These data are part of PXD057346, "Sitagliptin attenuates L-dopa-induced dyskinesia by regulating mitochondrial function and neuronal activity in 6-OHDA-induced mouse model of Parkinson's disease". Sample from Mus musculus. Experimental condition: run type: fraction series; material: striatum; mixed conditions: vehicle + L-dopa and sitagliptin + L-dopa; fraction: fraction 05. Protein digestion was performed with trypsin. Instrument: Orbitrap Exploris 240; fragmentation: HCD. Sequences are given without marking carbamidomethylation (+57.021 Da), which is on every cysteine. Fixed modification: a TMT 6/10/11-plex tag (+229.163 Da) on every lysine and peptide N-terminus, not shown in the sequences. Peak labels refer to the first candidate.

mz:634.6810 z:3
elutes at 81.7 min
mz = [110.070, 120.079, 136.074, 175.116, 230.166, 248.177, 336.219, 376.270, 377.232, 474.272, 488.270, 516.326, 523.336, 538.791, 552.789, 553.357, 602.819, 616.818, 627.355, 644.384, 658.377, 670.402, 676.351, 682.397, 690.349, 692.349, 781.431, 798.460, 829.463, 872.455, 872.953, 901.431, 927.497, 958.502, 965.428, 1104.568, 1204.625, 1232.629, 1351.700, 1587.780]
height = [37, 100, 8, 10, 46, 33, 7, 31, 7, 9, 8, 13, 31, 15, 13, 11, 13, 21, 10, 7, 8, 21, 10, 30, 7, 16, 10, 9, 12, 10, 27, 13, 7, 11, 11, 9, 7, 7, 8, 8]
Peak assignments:
376.270	y1
523.336	y2
670.402	y3
798.460	y4
927.497	y5
488.270	b6^2+
1104.568	b7
552.789	b7^2+
1232.629	b8
616.818	b8^2+
690.349	b9^2+
781.431	y4-17
553.357	b3-17
682.397	b4-17
829.463	b5-17
958.502	b6-17
120.079	F immonium
230.166	intact tag
Rank 1: ALREFEEQFFK
Certainty: 0.99
Competing matches: -
Formula: C84[13C]8H138N18[15N]2O23
Precursor mass error: -12.7 ppm
Explained intensity: 57%
Backbone bonds with an ion: 5 of 10
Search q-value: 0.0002
Source protein: Protein FAM13C (Fam13c, Q9DBR2)
Residues: 547-557
Taxon: Mus musculus
Precursor neutral mass: 1901.021 Da
Residues whose order the peaks leave open: A1-E6